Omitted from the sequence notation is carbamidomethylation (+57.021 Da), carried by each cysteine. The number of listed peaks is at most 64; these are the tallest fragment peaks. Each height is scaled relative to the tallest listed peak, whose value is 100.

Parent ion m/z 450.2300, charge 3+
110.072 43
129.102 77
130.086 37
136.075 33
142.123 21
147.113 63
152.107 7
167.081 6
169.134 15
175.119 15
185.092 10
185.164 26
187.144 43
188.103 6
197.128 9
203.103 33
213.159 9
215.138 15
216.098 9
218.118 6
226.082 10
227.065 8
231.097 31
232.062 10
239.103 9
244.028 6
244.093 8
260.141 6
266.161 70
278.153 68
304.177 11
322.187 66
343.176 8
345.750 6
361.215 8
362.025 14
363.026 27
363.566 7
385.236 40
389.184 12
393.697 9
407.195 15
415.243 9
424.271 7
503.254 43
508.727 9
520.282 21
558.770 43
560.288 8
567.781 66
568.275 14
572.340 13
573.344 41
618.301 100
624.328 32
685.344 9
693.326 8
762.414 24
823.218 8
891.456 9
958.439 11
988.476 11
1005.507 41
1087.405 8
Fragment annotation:
147.113  y1+ +K
278.153  y2+ +M
407.195  y3+ +E
520.282  y4+ +L
762.414  y6+ +NK
891.456  y7+ +E
1005.507  y8+ +N
503.254  y8++
567.781  y9++ +E
618.301  y10++ +T
215.138  b2+ +LT
129.102  y1-H2O+
130.086  y1-NH3+
260.141  y2-H2O+
389.184  y3-H2O+
988.476  y8-NH3+
558.770  y9-H2O++
197.128  b2-H2O+
187.144  a2+
203.103  int TE-CO
216.098  int EN-CO
226.082  int EN-H2O
231.097  int TE
244.093  int EN
Candidate: LTENENKLEMK [99%]
Modified residues: none
Elemental formula: C56H97N15O21S
Calculated monoisotopic mass: 1347.6704 Da
Error: -1.7 ppm
Intensity explained: 54%
Protein match: Protocadherin Fat 1 (FAT1, Q14517)
Position in protein: 3844-3854
Organism: Homo sapiens

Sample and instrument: Sample: Homo sapiens. Proteolysis: trypsin. Fragmented by HCD.